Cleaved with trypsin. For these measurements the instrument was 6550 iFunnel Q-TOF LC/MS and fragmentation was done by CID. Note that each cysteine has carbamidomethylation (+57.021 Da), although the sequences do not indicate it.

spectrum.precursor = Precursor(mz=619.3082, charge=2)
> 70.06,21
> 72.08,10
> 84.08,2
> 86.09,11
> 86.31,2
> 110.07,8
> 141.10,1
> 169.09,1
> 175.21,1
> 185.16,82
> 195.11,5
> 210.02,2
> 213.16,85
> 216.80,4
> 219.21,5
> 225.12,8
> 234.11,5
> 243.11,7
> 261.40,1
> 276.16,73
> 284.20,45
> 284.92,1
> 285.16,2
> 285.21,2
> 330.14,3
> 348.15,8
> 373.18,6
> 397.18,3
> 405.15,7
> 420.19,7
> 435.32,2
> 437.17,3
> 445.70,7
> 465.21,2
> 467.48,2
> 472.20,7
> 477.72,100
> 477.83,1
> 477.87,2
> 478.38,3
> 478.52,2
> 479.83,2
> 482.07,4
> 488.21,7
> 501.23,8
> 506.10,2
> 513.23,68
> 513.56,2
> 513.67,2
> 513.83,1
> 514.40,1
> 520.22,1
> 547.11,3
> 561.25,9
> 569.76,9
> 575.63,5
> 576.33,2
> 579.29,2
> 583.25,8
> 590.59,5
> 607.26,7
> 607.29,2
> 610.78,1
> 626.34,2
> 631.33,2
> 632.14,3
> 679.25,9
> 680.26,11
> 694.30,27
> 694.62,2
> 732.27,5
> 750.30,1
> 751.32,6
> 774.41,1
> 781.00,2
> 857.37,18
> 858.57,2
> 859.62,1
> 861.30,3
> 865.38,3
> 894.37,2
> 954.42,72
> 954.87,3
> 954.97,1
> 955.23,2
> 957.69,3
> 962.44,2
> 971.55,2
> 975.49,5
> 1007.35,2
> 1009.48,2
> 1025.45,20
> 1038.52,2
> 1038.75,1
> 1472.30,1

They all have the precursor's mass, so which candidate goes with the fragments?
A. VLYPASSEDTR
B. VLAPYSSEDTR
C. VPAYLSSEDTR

Answer: B
For the b and y ions, the match counts are 8 for A, 12 for B and 5 for C.

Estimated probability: 99%
Assignments: 477.72 [y(8)^2], 213.16 [b(2)], 185.16 [a(2)], 276.16 [y(2)], 954.42 [y(8)], 513.23 [y(9)^2], 284.20 [b(3)], 694.30 [y(6)], 70.06 [immonium P], 1025.45 [y(9)], 857.37 [y(7)], 86.09 [immonium L/I], 72.08 [immonium V], 561.25 [y(10)-NH3^2], 679.25 [int(PYSSED)], 607.26 [y(5)], 420.19 [y(7)-H2O^2], 373.18 [y(3)-H2O], 631.33 [b(6)], 962.44 [b(9)], 169.09 [int(AP)]